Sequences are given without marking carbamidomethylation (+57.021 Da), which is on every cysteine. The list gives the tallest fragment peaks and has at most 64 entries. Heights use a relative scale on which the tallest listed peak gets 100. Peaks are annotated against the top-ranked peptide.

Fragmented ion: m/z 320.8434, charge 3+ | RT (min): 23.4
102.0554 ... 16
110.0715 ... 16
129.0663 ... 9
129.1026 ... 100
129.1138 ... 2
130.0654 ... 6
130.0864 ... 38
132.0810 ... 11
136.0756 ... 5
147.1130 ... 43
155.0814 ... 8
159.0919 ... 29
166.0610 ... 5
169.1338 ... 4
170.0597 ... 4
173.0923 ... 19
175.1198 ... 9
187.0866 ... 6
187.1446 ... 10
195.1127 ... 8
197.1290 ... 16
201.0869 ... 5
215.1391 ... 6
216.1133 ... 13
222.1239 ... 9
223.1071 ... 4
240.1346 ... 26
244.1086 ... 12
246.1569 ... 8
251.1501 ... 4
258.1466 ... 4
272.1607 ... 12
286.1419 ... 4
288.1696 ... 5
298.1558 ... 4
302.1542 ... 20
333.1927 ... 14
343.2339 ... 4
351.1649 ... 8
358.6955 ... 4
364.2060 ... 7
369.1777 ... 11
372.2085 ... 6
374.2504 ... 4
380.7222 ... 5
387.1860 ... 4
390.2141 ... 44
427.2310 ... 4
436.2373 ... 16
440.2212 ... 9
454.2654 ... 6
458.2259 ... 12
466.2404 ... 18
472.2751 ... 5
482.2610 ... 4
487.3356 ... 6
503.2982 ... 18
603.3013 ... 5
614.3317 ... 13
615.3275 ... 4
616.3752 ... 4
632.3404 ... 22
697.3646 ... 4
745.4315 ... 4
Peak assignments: 129.1026 y(1)-18, 390.2141 y(3), 147.1130 y(1), 130.0864 y(1)-17, 159.0919 imm W, 632.3404 y(5), 173.0923 a(2), 503.2982 y(4), 102.0554 imm E, 436.2373 y(7)-18^2, 333.1927 y(2), 614.3317 y(5)-18, 458.2259 b(4), 369.1777 int(EKE-18), 372.2085 y(6)-17^2, 201.0869 b(2), 380.7222 y(6)^2, 387.1860 int(EKE)
Proposed peptide: AEKELGWK
Reliability: secure, 99%
Chemical formula: C44H69N11O13
Mass error: +0.8 ppm
Matched intensity: 54%
Bond coverage: 6 of 7
Organism: Clostridioides difficile
Measured neutral mass: 959.508 Da
Stretches of unproven order: A1-E2

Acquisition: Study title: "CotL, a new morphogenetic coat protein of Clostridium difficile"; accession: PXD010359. Origin (species): Clostridioides difficile 630. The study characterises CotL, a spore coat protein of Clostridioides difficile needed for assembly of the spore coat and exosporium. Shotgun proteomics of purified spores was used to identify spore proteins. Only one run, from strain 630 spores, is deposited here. Experimental condition: strain: 630; material: spores; extract: total spore proteins, urea 8 M. Digestion of the proteins employed trypsin. Mass spectrometer Q Exactive HF, fragmentation HCD.